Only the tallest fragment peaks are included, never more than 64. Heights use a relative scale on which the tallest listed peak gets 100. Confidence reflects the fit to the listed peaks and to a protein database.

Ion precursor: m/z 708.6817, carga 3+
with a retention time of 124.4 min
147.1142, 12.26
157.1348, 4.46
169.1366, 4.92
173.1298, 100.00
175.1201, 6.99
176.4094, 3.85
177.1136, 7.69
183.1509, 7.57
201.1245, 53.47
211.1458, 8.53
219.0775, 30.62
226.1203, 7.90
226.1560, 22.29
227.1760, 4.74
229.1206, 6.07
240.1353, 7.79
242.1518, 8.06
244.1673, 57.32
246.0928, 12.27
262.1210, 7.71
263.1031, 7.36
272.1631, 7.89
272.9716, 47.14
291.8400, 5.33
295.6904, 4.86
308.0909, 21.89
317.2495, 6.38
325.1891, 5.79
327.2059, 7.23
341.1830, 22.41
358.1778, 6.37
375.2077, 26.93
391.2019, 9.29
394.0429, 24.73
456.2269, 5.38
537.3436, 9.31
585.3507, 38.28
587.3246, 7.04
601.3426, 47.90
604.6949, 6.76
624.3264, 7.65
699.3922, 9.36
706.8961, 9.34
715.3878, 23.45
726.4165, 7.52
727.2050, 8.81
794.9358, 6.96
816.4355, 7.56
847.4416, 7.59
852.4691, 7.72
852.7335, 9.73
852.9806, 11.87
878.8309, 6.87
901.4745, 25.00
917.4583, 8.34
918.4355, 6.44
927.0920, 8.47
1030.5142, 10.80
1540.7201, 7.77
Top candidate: SIASVFNM(+15.99)DLEAMNPIMPK
Assignment confidence: 0.98
Modified residues: oxidation on M8
Formula: C92H150N22O29S3
Intensity explained: 51%
Backbone bonds with an ion: 9 of 18
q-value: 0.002
Protein match: Putative vitellogenin-1 (A0A4D5RGV6)
Position in protein: 134-152
Neutral mass: 2123.023 Da
Stretches of unproven order: S1-I2, S4-L10, A12-M13, P15-I16
Fragment assignments: 147.1142 (y1), 244.1673 (y2), 375.2077 (y3), 585.3507 (y5), 699.3922 (y6), 901.4745 (y8), 1030.5142 (y9), 201.1245 (b2), 272.1631 (b3), 226.1560 (y2-H2O), 358.1778 (y3-NH3), 918.4355 (y16-NH3++), 341.1830 (b4-H2O), 587.3246 (b6-H2O), 173.1298 (a2), 183.1509 (internal-PI-CO), 211.1458 (internal-PI), 229.1206 (internal-DL), 246.0928 (internal-MN), 262.1210 (internal-FN), 325.1891 (internal-NPI)

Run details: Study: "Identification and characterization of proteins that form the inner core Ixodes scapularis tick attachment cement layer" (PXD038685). Species in the dataset: Ixodes scapularis and Oryctolagus cuniculus. The study identifies proteins forming the inner core layer of Ixodes scapularis attachment cement, aiming to find targets whose disruption would prevent tick feeding. Cement was isolated by laser-capture microdissection from cryosections of rabbit skin biopsies at sites where adult female ticks had been attached for 6 h or 24 h, and proteins were identified by LC-MS/MS, with unfed tick mouthparts used for comparison. Sample details: extract: urea protein extract, trypsin digest. enzyme=trypsin. MS used: Q Exactive HF.